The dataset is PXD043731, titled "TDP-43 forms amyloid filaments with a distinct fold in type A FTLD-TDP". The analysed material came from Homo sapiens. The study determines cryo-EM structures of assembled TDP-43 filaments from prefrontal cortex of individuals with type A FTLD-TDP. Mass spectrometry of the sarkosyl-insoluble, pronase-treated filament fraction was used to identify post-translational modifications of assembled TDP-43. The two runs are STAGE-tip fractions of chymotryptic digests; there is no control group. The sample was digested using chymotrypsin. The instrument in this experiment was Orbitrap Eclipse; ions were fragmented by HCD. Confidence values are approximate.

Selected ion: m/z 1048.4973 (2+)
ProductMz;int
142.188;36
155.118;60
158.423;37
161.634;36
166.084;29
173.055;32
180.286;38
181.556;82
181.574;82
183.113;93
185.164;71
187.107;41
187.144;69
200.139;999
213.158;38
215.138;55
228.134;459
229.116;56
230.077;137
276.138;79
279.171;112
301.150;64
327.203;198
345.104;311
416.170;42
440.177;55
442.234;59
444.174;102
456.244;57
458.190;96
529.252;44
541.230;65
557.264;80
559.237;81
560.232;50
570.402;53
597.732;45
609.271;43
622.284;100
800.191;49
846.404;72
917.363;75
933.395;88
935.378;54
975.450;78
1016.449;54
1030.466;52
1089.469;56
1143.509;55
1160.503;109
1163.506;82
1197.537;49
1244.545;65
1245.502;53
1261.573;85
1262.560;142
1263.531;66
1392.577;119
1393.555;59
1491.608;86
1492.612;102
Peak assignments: 166.084 (y1) | 173.055 (internal-DG) | 185.164 (internal-IV-CO) | 187.144 (internal-TL-CO) | 200.139 (a2) | 213.158 (internal-IV) | 215.138 (internal-TL) | 228.134 (b2) | 229.116 (internal-VE) | 230.077 (internal-DGG) | 276.138 (internal-M(+15.99)K) | 279.171 (y2) | 327.203 (b3) | 345.104 (internal-DGGD) | 456.244 (b4) | 622.284 (b11-H2O++) | 846.404 (b7) | 975.450 (b8) | 1089.469 (b9) | 1143.509 (b10-NH3) | 1244.545 (b11-NH3) | 1261.573 (b11)
Proposed peptide: NIVEM(+15.99)KDENATLDGGDVLF
Confidence: very strong, 99%
Alternatives: n/a
Elemental formula: C89H142N22O34S | Mass error: +1.0 ppm | Bond coverage: 9 of 18 | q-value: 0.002 | Neutral mass: 2094.980 Da